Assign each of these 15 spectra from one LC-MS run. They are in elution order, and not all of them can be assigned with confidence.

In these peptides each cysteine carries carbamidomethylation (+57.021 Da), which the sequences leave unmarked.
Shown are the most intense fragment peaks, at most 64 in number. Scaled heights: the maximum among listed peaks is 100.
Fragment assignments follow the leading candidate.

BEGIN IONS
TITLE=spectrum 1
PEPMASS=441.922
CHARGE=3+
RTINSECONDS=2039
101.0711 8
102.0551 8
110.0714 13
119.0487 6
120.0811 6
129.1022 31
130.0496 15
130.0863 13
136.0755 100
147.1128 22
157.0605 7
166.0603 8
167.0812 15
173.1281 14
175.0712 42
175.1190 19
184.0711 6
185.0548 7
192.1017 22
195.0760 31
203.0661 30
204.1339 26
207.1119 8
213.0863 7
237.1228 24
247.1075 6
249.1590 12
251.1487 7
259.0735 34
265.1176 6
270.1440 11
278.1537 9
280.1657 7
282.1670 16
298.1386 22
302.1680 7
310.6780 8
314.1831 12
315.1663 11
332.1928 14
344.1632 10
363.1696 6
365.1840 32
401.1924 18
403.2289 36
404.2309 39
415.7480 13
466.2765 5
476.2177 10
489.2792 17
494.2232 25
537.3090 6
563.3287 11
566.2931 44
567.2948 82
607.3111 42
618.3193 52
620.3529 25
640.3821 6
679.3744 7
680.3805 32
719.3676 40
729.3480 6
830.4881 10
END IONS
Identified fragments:
175.1190  y1
466.2765  y3
563.3287  y4
282.1670  y4^2
620.3529  y5
310.6780  y5^2
830.4881  y7
415.7480  y7^2
537.3090  y9^2
404.2309  y10^3
251.1487  b2
302.1680  y5-17^2
110.0714  imm H
136.0755  imm Y
Rank 1: IHKDPLGPYKR, confident, 99%
Chemical formula: C61H98N18O15
Share of listed intensity explained: 22%
Bonds covered: 7 of 10
Protein: CD48 antigen (Cd48, P18181)
Protein positions: 43-53
Species: Mus musculus

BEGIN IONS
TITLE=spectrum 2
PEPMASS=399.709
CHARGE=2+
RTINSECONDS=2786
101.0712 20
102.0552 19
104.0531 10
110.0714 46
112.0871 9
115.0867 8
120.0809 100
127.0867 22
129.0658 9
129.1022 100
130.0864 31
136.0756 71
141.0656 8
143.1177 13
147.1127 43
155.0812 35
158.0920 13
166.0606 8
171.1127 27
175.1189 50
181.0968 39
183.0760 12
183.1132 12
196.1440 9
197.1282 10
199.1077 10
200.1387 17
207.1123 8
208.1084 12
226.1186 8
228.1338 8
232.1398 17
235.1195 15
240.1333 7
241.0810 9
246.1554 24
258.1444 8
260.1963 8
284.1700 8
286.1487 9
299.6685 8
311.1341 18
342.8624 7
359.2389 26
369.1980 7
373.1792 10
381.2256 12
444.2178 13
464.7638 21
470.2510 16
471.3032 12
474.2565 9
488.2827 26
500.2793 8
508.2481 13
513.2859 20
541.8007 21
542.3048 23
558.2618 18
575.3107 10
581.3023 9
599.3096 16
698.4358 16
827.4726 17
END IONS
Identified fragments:
175.1189  y1
246.1554  y2
359.2389  y3
488.2827  y4
183.0760  b2
311.1341  b3
158.0920  y1-17
599.3096  y5-17
299.6685  y5-18^2
155.0812  a2
101.0712  imm Q
102.0552  imm E
112.0871  imm R-17
Rank 1: [Gln->pyro-Glu]-QAQELAR, confident, 98%
Chemical formula: C33H55N11O12
Share of listed intensity explained: 22%
Bonds covered: 5 of 6

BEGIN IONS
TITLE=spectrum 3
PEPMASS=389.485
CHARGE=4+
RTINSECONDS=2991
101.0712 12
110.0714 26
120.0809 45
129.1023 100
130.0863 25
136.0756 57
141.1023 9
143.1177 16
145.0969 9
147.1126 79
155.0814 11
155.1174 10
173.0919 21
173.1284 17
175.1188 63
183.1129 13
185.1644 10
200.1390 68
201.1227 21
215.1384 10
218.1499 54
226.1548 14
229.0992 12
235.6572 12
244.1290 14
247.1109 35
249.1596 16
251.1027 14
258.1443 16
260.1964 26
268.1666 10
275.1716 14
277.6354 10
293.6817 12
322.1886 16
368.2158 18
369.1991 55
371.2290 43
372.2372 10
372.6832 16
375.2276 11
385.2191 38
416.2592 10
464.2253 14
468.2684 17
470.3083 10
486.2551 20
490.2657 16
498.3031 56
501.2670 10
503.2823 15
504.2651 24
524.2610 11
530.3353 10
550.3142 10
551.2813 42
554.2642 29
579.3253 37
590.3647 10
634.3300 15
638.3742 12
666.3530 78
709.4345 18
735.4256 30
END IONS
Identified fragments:
175.1188  y1
369.1991  y3
468.2684  y4
638.3742  y6
735.4256  y7
368.2158  y7^2
322.1886  y12^4
385.2191  b3
498.3031  b4
470.3083  a4
110.0714  imm H
Rank 1: LRDLPPKPGLVGHR, confident, 99%
Chemical formula: C70H119N23O17
Share of listed intensity explained: 22%
Bonds covered: 8 of 13
Protein: Glycerophosphoinositol inositolphosphodiesterase GDPD2 (Gdpd2, Q9ESM6)
Protein positions: 218-231
Species: Mus musculus

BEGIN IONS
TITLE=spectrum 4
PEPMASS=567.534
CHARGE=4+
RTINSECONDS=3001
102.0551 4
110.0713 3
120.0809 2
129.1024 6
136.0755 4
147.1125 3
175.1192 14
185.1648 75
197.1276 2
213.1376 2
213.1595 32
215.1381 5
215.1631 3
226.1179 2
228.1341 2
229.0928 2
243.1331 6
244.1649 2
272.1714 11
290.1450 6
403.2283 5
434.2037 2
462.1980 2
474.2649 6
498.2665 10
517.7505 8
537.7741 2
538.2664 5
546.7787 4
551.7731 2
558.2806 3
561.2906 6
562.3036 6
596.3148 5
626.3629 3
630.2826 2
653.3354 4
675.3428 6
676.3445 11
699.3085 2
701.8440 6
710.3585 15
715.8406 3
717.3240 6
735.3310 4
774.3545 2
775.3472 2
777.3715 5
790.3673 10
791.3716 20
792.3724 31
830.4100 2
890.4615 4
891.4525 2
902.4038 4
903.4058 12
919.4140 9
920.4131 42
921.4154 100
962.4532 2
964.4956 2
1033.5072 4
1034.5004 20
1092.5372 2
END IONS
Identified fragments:
175.1192  y1
272.1714  y2
498.2665  y4
626.3629  y5
964.4956  y8
546.7787  y9^2
596.3148  y10^2
653.3354  y11^2
710.3585  y12^2
197.1276  b2
735.3310  b8
962.4532  b10
537.7741  y9-18^2
538.2664  y9-17^2
701.8440  y12-17^2
630.2826  b7-18
717.3240  b8-18
830.4100  b9-18
102.0551  imm E
110.0713  imm H
136.0755  imm Y
Rank 1: VPSGGYSSINNVQNSHKPEPR, confident, 99%
Chemical formula: C96H151N31O33
Share of listed intensity explained: 18%
Bonds covered: 11 of 20
Protein: Endoplasmic reticulum mannosyl-oligosaccharide 1,2-alpha-mannosidase (Man1b1, A2AJ15)
Protein positions: 592-612
Species: Mus musculus
Likely also present: VLEDNSALDR, 2+, precursor 566.29. Ions: b2 213.1595, y2 290.1450, y3 403.2283, y4 474.2649, y6 675.3428, y7 790.3673, y8 919.4140

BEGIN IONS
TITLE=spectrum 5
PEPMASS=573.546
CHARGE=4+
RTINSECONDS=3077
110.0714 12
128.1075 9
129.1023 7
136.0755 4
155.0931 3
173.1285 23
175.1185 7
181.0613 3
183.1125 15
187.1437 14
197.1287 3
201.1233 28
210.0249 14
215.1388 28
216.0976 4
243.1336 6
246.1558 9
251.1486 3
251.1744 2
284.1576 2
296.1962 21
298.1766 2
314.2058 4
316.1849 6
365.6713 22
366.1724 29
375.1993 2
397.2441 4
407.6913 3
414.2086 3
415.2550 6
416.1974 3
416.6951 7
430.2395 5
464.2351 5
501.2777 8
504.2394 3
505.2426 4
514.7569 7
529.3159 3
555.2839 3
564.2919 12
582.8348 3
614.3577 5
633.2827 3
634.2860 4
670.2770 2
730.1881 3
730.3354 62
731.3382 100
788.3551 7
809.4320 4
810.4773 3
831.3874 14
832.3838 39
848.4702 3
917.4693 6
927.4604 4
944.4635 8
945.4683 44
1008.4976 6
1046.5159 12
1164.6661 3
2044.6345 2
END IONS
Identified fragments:
175.1185  y1
430.2395  y4
501.2777  y5
614.3577  y6
810.4773  y8
1164.6661  y11
582.8348  y11^2
809.4320  y16^2
917.4693  y18^2
243.1336  b2
215.1388  a2
110.0714  imm H
Rank 1: LESQSETGTGHPKEPVLAGTPR, probable, 90%
Chemical formula: C97H159N29O35
Share of listed intensity explained: 13%
Bonds covered: 9 of 21

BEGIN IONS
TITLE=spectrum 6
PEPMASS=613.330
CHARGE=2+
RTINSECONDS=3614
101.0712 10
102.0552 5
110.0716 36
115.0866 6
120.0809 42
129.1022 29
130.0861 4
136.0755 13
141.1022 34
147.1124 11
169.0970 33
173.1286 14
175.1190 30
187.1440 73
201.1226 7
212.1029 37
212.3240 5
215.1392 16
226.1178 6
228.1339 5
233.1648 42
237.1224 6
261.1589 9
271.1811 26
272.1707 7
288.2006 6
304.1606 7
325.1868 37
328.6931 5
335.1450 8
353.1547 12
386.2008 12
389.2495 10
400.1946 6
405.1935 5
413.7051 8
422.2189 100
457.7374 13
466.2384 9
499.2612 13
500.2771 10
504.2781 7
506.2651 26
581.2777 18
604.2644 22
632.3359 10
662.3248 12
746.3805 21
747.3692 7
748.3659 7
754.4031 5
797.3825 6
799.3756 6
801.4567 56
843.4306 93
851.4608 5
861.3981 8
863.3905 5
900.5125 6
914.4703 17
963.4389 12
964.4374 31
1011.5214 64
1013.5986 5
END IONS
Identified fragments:
175.1190  y1
288.2006  y2
389.2495  y3
504.2781  y4
632.3359  y5
746.3805  y6
843.4306  y7
422.2189  y7^2
914.4703  y8
457.7374  y8^2
1011.5214  y9
506.2651  y9^2
215.1392  b2
413.7051  y7-17^2
187.1440  a2
141.1022  int. PA-28
169.0970  int. PA
212.1029  int. PN
101.0712  imm Q
Rank 1: TLPAPNQDTLR, confident, 99%
Chemical formula: C52H88N16O18
Share of listed intensity explained: 50%
Bonds covered: 9 of 10
Protein: Rho GTPase-activating protein 27 (Arhgap27, A2AB59)
Protein positions: 793-803
Species: Mus musculus

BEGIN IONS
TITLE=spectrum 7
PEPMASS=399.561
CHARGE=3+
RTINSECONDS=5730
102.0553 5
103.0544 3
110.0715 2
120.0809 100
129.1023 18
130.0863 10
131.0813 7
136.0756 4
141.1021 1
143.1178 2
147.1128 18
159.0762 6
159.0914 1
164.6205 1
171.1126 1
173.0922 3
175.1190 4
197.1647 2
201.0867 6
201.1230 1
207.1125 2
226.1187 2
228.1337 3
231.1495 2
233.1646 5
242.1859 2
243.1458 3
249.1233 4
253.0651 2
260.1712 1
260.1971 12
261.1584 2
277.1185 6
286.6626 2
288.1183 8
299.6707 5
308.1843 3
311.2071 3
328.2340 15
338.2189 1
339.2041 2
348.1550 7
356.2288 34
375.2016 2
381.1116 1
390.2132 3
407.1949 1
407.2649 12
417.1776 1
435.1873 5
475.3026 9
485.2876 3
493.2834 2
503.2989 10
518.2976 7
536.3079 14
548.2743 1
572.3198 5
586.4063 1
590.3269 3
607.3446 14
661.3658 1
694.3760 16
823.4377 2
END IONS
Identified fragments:
147.1128  y1
260.1971  y2
407.2649  y3
536.3079  y4
607.3446  y5
694.3760  y6
243.1458  b3
356.2288  b4
503.2989  b5
590.3269  b6
661.3658  b7
129.1023  y1-18
130.0863  y1-17
242.1859  y2-18
518.2976  y4-18
823.4377  y7-18
226.1187  b3-17
338.2189  b4-18
339.2041  b4-17
485.2876  b5-18
572.3198  b6-18
286.6626  b6-18^2
328.2340  a4
475.3026  a5
131.0813  int. SA-28
143.1178  int. GI-28
159.0762  int. SA
171.1126  int. GI
173.0922  int. AE-28
201.0867  int. AE
228.1337  int. GGI
233.1646  int. IF-28
249.1233  int. EF-28
261.1584  int. IF
277.1185  int. EF
288.1183  int. SAE
348.1550  int. AEF
375.2016  int. GGIF
435.1873  int. FSAE
102.0553  imm E
120.0809  imm F
Rank 1: KGGIFSAEFLK, confident, 99%
Chemical formula: C57H89N13O15
Share of listed intensity explained: 88%
Bonds covered: 8 of 10
Protein: BCL2/adenovirus E1B 19 kDa protein-interacting protein 3-like (Bnip3l, Q9Z2F7)
Protein positions: 176-186
Species: Mus musculus

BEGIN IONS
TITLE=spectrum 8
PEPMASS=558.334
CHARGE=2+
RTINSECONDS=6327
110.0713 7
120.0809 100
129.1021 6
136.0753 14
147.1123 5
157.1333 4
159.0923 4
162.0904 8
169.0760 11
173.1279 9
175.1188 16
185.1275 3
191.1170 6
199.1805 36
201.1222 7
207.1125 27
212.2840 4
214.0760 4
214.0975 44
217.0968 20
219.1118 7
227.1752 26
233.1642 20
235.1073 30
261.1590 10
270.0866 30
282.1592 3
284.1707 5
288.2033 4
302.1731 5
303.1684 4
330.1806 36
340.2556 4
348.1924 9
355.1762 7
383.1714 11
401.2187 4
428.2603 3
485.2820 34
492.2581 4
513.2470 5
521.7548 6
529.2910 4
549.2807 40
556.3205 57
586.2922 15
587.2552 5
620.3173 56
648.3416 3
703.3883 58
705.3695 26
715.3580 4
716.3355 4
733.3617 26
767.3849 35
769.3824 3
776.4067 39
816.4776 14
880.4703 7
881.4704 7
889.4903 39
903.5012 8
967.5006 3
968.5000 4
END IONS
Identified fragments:
175.1188  y1
288.2033  y2
648.3416  y5
705.3695  y6
776.4067  y7
889.4903  y8
227.1752  b2
340.2556  b3
199.1805  a2
Rank 1: LLLAGCSLLR, confident, 99%
Chemical formula: C49H90N14O13S
Share of listed intensity explained: 18%
Bonds covered: 6 of 9
Protein: Transmembrane protein 176A (Tmem176a, Q9DCS1)
Protein positions: 36-45
Species: Mus musculus
Likely also present: FSLFAGGM[Oxidation]LR, 2+, precursor 557.79. Ions: b2 235.1073, b3 348.1924, y4 492.2581, y5 549.2807, y6 620.3173, y7 767.3849, y8 880.4703, y9 967.5006

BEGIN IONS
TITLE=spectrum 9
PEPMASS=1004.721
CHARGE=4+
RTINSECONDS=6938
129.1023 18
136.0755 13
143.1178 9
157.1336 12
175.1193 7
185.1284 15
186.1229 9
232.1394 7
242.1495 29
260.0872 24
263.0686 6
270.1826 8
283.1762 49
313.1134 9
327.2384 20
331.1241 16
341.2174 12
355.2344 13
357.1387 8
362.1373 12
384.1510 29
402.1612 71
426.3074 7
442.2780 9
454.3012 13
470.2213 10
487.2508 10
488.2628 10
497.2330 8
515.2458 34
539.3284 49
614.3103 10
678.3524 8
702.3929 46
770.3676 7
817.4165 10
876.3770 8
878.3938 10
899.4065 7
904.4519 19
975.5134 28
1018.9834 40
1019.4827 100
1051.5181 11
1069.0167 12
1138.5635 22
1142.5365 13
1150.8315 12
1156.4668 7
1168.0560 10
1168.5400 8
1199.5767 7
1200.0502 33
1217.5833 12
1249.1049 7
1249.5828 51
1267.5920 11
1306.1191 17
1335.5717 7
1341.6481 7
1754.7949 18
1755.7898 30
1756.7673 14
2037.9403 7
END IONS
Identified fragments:
678.3524  y6
975.5134  y9
488.2628  y9^2
1138.5635  y10
185.1284  b2
242.1495  b3
355.2344  b4
454.3012  b5
1754.7949  b33^2
129.1023  y1-18
157.1336  a2
327.2384  a4
426.3074  a5
136.0755  imm Y
Rank 1: LAGIVLPNDGHCHIGTDNHYSASTTMDYPSLGLMTEK, possible, 60% / another sequence or form, possible, 40%
Likely also present: SGDAAIVDM[Oxidation]VPGKPMCVESFSDYPPLGR, 3+, precursor 1004.47. Ions: y1 175.1193, y2 232.1394, b3 260.0872, b4 331.1241, b5 402.1612, y4 442.2780, b6 515.2458, y5 539.3284, b7 614.3103, y6 702.3929, y7 817.4165, b9 876.3770, y8 904.4519, y9 1051.5181, y11 1267.5920

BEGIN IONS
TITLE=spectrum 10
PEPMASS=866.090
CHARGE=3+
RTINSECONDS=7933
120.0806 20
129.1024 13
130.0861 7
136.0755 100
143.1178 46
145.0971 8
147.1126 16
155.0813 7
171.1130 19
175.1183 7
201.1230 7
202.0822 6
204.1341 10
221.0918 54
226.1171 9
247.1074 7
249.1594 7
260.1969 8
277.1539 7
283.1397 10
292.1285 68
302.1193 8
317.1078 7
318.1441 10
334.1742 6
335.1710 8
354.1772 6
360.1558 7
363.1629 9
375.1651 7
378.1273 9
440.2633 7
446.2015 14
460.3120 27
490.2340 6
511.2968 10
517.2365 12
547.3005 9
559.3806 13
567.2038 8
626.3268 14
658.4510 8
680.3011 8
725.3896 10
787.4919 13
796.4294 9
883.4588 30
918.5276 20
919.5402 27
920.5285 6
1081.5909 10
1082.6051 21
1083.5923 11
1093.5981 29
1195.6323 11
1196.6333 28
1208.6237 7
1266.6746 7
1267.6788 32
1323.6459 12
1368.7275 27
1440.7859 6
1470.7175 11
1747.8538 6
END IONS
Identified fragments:
147.1126  y1
204.1341  y2
440.2633  y4
511.2968  y5
626.3268  y6
725.3896  y7
796.4294  y8
883.4588  y9
1093.5981  y11
547.3005  y11^2
1208.6237  y12
1323.6459  y13
1470.7175  y14
171.1130  b2
334.1742  b3
129.1024  y1-18
130.0861  y1-17
517.2365  b5-18
143.1178  a2
317.1078  int. NSD
378.1273  int. FDD
120.0806  imm F
136.0755  imm Y
Rank 1: AVYSNSDIYLFDDPLSAVDAHVGK, confident, 99%
Chemical formula: C117H174N28O39
Share of listed intensity explained: 42%
Bonds covered: 14 of 23
Protein: Multidrug resistance-associated protein 1 (Abcc1, O35379)
Protein positions: 781-804
Species: Mus musculus
Likely also present: YGAATANYMEVVSLLK, 2+, precursor 865.44. Ions: b2 221.0918, y2 260.1969, b3 292.1285, b4 363.1629, y4 460.3120, y5 559.3806, y6 658.4510, y7 787.4919, y8 918.5276, y9 1081.5909, y10 1195.6323, y11 1266.6746

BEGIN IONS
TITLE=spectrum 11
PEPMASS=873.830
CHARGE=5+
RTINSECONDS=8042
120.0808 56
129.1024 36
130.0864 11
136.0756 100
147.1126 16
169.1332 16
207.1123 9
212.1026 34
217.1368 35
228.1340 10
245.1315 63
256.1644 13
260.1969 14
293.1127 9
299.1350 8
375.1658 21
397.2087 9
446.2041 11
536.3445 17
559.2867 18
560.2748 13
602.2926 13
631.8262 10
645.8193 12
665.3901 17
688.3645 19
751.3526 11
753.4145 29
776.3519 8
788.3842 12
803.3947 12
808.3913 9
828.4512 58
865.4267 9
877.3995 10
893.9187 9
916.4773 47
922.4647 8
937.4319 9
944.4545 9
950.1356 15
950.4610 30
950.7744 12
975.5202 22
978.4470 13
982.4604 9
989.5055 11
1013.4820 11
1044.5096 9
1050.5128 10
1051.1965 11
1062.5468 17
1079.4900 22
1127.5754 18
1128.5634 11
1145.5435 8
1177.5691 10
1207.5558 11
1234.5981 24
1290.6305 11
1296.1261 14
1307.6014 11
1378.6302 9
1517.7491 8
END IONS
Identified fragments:
147.1126  y1
260.1969  y2
536.3445  y4
665.3901  y5
828.4512  y6
975.5202  y7
1062.5468  y8
1177.5691  y9
1234.5981  y10
950.1356  y26^3
753.4145  b7
916.4773  b8
1127.5754  b10
1290.6305  b11
645.8193  b11^2
1517.7491  b13
1044.5096  b29^3
129.1024  y1-18
130.0864  y1-17
865.4267  y16-17^2
212.1026  int. PN
228.1340  int. LN
293.1127  int. YE
299.1350  int. NPS
375.1658  int. YPN
397.2087  int. PEGL
560.2748  int. PEGLY
602.2926  int. PNYLN
120.0808  imm F
136.0756  imm Y
Rank 1: LDKPEGLYPNYLNPSSGQWGQHHVSVGGLGDSFYEYLLK, probable, 90%
Chemical formula: C201H290N50O60
Share of listed intensity explained: 58%
Bonds covered: 14 of 38

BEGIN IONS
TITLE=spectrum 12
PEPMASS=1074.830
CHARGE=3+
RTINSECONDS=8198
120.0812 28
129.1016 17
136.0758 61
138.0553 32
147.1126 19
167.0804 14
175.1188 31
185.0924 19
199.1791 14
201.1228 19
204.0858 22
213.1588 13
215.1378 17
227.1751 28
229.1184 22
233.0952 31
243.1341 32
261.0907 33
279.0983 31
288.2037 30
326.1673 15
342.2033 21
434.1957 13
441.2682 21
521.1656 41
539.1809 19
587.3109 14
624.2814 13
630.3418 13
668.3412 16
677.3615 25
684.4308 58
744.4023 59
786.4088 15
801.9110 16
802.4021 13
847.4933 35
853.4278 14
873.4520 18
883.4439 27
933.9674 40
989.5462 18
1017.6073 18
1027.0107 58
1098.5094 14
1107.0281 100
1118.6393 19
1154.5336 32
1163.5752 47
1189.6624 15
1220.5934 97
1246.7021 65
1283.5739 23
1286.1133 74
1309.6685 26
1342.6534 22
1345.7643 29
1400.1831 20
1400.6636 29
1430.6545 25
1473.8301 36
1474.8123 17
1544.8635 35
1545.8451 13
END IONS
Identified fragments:
175.1188  y1
288.2037  y2
989.5462  y9
630.3418  y11^2
744.4023  y13^2
801.9110  y14^2
883.4439  y15^2
933.9674  y16^2
1027.0107  y17^2
1107.0281  y18^2
1163.5752  y19^2
1220.5934  y20^2
1286.1133  y21^2
1342.6534  y22^2
1400.1831  y23^2
261.0907  b2
539.1809  b4
1098.5094  y18-17^2
521.1656  b4-18
233.0952  a2
201.1228  int. DL-28
215.1378  int. EL-28
229.1184  int. DL
243.1341  int. EL
279.0983  int. YD
342.2033  int. VEL
120.0812  imm F
136.0758  imm Y
Rank 1: EMYDLMNLCWTYDVENRPGFTAVELR, confident, 99%
Chemical formula: C142H212N36O44S3
Share of listed intensity explained: 55%
Bonds covered: 16 of 25
Protein: Tyrosine-protein kinase SYK (Syk, P48025)
Protein positions: 594-619
Species: Mus musculus

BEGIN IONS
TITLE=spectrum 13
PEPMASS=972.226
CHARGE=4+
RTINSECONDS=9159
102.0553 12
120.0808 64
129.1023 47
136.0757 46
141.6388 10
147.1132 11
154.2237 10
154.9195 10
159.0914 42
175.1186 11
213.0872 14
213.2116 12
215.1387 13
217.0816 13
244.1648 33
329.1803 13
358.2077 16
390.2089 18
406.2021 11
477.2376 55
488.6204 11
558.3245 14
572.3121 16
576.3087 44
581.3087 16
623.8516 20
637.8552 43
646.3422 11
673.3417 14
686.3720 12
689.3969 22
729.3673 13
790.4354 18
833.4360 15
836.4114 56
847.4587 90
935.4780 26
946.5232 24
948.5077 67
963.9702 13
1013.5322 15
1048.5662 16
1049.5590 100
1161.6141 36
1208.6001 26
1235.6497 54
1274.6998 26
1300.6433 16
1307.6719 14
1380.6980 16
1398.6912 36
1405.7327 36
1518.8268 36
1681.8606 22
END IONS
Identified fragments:
147.1132  y1
244.1648  y2
358.2077  y3
558.3245  y5
673.3417  y6
836.4114  y7
935.4780  y8
1048.5662  y9
1208.6001  y10
1307.6719  y11
1300.6433  b11
129.1023  y1-18
102.0553  imm E
120.0808  imm F
136.0757  imm Y
Rank 1: YLLLHDISESEFLTEAETICDVVCLVYDVTNPK, probable, 90%
Chemical formula: C173H269N39O58S2
Share of listed intensity explained: 28%
Bonds covered: 11 of 32
Protein: Mitochondrial Rho GTPase 1 (Rhot1, Q8BG51)
Protein positions: 483-515
Species: Mus musculus
Likely also present: KFSLEDLLTNIMIYWTTGTIVSSQR, 3+, precursor 972.84. Ions: y1 175.1186, y3 390.2089, y4 477.2376, y5 576.3087, y6 689.3969, y7 790.4354, b7 833.4360, y8 847.4587, b8 946.5232, y9 948.5077, y10 1049.5590, b10 1161.6141, b11 1274.6998, y12 1398.6912, b12 1405.7327, b13 1518.8268

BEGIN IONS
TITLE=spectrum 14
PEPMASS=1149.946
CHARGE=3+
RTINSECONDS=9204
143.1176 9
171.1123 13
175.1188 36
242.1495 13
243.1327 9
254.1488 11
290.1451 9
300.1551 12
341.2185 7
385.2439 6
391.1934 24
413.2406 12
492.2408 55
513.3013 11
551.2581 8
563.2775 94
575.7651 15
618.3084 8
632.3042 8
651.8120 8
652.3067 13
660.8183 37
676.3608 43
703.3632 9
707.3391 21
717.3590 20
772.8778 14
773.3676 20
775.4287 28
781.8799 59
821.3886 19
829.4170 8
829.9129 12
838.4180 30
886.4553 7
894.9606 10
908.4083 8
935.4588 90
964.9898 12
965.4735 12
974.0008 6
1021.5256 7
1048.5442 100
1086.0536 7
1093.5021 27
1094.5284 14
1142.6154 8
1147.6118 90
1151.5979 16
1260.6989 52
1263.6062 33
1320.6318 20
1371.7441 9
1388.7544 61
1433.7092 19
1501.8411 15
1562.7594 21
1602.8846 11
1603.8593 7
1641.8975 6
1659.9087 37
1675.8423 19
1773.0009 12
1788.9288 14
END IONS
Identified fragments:
175.1188  y1
290.1451  y2
391.1934  y3
492.2408  y4
563.2775  y5
676.3608  y6
775.4287  y7
935.4588  y8
1048.5442  y9
1147.6118  y10
1260.6989  y11
1388.7544  y12
1501.8411  y13
1602.8846  y14
1659.9087  y15
1773.0009  y16
551.2581  b5
707.3391  b7
821.3886  b8
1093.5021  b11
575.7651  b12^2
1263.6062  b13
632.3042  b13^2
1320.6318  b14
660.8183  b14^2
1433.7092  b15
717.3590  b15^2
1562.7594  b16
781.8799  b16^2
1675.8423  b17
838.4180  b17^2
1788.9288  b18
894.9606  b18^2
974.0008  b20^2
1641.8975  y15-18
651.8120  b14-18^2
652.3067  b14-17^2
772.8778  b16-18^2
773.3676  b16-17^2
829.4170  b17-18^2
829.9129  b17-17^2
886.4553  b18-17^2
964.9898  b20-18^2
1021.5256  b21-18^2
1086.0536  b22-17^2
143.1176  int. GL-28
171.1123  int. GL
242.1495  int. LQ
243.1327  int. IE
300.1551  int. DLA
341.2185  int. QLV
385.2439  int. IIGT
413.2406  int. LGIE
Rank 1: NDLAHGVNSGQGLGIEIIGTLQLVLCVLATTDR, confident, 99%
Chemical formula: C148H251N43O49S
Share of listed intensity explained: 92%
Bonds covered: 25 of 32
Protein: Aquaporin-1 (Aqp1, Q02013)
Protein positions: 127-159
Species: Mus musculus

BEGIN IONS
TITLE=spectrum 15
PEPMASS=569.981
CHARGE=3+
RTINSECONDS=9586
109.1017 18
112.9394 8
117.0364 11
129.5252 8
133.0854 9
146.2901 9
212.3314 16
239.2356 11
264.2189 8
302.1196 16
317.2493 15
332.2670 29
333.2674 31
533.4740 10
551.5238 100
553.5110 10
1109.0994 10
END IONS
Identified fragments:
302.1196  b2
Rank 1: [Acetyl]-MQLLSLVQHGQGARK, possible, 60% / another sequence or form, possible, 40%

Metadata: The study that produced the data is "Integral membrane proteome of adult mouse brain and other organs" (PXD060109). The material is from Mus musculus. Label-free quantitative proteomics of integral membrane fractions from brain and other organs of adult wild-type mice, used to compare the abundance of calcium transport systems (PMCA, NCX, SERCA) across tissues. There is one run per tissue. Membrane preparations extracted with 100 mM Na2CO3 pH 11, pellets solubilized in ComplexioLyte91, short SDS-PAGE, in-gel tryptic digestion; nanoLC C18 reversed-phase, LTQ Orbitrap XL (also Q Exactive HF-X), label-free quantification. Conditions of this sample: genotype: wild type; material: spleen; extract: integral membrane fraction (carbonate-extracted); time: adult. The protein sample was treated with trypsin for digestion.